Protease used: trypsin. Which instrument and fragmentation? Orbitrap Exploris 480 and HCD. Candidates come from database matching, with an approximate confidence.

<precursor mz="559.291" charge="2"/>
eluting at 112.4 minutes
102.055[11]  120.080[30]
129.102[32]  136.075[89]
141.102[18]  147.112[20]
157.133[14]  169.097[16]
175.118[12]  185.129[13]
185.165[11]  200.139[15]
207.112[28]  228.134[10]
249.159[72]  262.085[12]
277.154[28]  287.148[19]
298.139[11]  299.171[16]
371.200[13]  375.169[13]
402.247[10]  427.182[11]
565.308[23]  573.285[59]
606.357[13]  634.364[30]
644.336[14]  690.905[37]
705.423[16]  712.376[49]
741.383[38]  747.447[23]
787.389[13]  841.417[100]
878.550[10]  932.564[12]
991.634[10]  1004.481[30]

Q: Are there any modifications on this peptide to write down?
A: No, none to report.

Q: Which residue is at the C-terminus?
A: Residue: arginine (R).

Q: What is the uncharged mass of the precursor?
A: 1116.567 Da; that is (m/z − 1.00728) times 2.

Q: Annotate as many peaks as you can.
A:
175.118	y1
402.247	y3
565.308	y4
712.376	y5
841.417	y6
1004.481	y7
277.154	b2
249.159	a2
200.139	internal QV-CO
228.134	internal QV
102.055	imm. E
120.080	imm. F
136.075	imm. Y

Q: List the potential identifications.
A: LYEFYQVR
Est. probability: 95%
Next best: IYEFYLNR [5%]

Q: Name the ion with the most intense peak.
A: That peak, m/z 841.417, is y6: the last 6 residues (EFYQVR), charge 1+.

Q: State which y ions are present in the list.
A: y1, y3, y4, y5, y6 and y7.

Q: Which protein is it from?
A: Cell surface protein (BILFYP9_03248, A0A6N2WDJ3, Bacteroides intestinalis), residues 936 to 943 (shared; other genes: 6).

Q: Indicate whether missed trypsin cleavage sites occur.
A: No.